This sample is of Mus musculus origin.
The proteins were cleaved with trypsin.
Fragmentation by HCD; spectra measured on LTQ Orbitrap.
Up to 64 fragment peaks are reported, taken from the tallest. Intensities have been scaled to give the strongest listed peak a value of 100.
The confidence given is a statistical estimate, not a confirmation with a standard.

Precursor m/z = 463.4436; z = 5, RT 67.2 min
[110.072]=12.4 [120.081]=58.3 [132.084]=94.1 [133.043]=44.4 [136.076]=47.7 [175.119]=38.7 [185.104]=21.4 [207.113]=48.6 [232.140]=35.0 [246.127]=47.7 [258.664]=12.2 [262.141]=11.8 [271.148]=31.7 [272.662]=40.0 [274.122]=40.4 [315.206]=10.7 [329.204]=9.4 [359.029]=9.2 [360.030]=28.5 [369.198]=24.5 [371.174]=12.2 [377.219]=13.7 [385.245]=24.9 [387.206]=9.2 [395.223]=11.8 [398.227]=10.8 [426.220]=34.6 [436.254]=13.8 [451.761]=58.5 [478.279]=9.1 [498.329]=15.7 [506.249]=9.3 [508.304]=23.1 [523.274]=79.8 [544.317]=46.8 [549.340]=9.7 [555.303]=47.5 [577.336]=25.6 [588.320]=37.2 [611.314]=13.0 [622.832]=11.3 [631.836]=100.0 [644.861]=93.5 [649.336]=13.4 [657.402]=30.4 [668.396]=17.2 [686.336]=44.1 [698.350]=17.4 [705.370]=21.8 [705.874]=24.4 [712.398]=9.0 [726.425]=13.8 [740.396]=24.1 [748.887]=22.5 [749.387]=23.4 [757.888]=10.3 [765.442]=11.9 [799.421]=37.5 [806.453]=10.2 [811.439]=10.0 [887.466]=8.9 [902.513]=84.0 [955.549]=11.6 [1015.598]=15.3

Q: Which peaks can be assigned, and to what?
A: 175.119 (y1) | 232.140 (y2) | 369.198 (y3) | 185.104 (y3++) | 426.220 (y4) | 523.274 (y5) | 262.141 (y5++) | 686.336 (y6) | 799.421 (y7) | 955.549 (y8) | 478.279 (y8++) | 588.320 (y10++) | 631.836 (y11++) | 705.370 (y12++) | 748.887 (y13++) | 544.317 (b4) | 272.662 (b4++) | 657.402 (b5) | 329.204 (b5++) | 757.888 (b12++) | 506.249 (y5-NH3) | 622.832 (y11-H2O++) | 132.084 (a1) | 246.127 (internal-LC(cam)-CO) | 274.122 (internal-LC(cam)) | 377.219 (internal-GYK(me2)) | 385.245 (internal-K(me2)VE) | 498.329 (internal-K(me2)VEL) | 110.072 (immonium H) | 120.081 (immonium F) | 133.043 (immonium C(cam)) | 136.076 (immonium Y) | 705.874 (y12++ M+1) | 749.387 (y13++ M+1)

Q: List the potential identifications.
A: (me2)-MK(me2)VELC(cam)SFSGYK(me2)IYPGHGR (high, 90%)

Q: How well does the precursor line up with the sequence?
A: The theoretical m/z is 463.4435, which gives an error of +0.3 ppm.